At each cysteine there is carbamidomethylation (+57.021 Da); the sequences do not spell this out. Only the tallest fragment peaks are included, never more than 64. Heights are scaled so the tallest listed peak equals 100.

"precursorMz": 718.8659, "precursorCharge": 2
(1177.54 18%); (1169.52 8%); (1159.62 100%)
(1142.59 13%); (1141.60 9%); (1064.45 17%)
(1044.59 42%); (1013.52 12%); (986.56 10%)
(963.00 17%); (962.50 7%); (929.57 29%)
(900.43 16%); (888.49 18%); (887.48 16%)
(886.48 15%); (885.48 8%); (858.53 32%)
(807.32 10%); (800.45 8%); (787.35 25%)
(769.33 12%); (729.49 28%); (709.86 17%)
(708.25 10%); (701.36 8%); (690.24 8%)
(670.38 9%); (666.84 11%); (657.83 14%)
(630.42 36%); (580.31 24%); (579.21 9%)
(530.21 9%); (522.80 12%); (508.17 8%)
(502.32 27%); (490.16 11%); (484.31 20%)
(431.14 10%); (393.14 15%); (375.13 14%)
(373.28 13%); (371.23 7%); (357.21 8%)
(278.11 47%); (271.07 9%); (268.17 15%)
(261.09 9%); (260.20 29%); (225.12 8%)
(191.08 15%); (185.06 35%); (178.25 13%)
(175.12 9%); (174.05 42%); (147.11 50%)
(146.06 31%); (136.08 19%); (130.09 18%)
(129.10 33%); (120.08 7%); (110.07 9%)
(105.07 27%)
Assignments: 1159.62 is y10+ | 147.11 is y1+ | 278.11 is b2+ | 1044.59 is y9+ | 630.42 is y5+ | 129.10 is y1-H2O+ | 858.53 is y7+ | 929.57 is y8+ | 260.20 is y2+ | 729.49 is y6+ | 502.32 is y4+ | 580.31 is y10++ | 484.31 is y4-H2O+ | 1177.54 is b10+ | 130.09 is y1-NH3+ | 709.86 is precursor-H2O++ | 1064.45 is b9+ | 393.14 is b3+ | 375.13 is b3-H2O+ | 1142.59 is y10-NH3+ | 373.28 is y3+ | 522.80 is y9++ | 490.16 is b4-H2O+ | 666.84 is y11-NH3++ | 807.32 is b7+ | 708.25 is b6+ | 431.14 is int. DDAE | 579.21 is b5+ | 1141.60 is y10-H2O+ | 357.21 is int. EVK | 508.17 is b4+ | 690.24 is b6-H2O+ | 371.23 is int. KEI
Suggested sequence: SW(kyn)DDAEVKEILK 0.90
Chemical formula: C63H101N15O23; Explained intensity: 61%; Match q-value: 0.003; Residues the ladder does not order: S1-W2

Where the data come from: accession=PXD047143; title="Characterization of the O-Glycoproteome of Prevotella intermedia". Sample origin: Prevotella intermedia ATCC 25611 = DSM 20706. Protein digestion was performed with trypsin. Which instrument? Orbitrap Fusion Lumos.